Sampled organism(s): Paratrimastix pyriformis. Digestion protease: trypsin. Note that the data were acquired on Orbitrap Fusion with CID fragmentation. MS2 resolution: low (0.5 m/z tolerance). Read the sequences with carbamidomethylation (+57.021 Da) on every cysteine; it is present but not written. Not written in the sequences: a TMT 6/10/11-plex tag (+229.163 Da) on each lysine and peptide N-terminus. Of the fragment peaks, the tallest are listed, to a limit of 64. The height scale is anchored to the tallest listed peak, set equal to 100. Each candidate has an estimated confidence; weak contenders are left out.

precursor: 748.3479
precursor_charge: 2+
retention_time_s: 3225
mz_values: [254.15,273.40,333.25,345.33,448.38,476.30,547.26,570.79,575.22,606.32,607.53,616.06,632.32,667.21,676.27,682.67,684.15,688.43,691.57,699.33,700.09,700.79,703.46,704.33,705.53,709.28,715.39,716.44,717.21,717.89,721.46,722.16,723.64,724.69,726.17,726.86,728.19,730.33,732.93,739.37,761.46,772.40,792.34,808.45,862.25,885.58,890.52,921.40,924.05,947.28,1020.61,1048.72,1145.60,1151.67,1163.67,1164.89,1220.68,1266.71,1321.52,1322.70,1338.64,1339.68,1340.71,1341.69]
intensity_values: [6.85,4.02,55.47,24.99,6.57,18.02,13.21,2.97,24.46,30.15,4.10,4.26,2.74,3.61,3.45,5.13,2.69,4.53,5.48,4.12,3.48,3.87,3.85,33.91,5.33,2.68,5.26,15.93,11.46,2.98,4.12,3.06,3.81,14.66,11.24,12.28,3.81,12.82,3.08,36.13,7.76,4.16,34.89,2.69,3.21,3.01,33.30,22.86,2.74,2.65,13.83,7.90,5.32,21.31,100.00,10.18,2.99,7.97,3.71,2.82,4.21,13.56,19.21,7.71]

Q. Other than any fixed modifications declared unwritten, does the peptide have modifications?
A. No reportable modification.

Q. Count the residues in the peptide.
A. Length: 12 residues.

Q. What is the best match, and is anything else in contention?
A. DMVEGEGTDGTR
Reliability: high, 99%
Alternatives: none in contention

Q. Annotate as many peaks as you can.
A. y3 333.25, b1 345.33, b2 476.30, a3 547.26, b3 575.22, y6 606.32, a4 676.27, b4 704.33, parent-H2O²⁺ 739.37, b5 761.46, y8 792.34, b6 890.52, y9 921.40, y10 1020.61, b8 1048.72, b9-H2O 1145.60, y11 1151.67, b9 1163.67, b10 1220.68, b11 1321.52, b11+i 1322.70

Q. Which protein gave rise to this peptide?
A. Ankyrin repeat protein (PAPYR_10248, A0ABQ8U6B9), residues 328 to 339.

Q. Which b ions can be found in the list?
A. b1, b2, b3, b4, b5, b6, b8, b9, b10 and b11.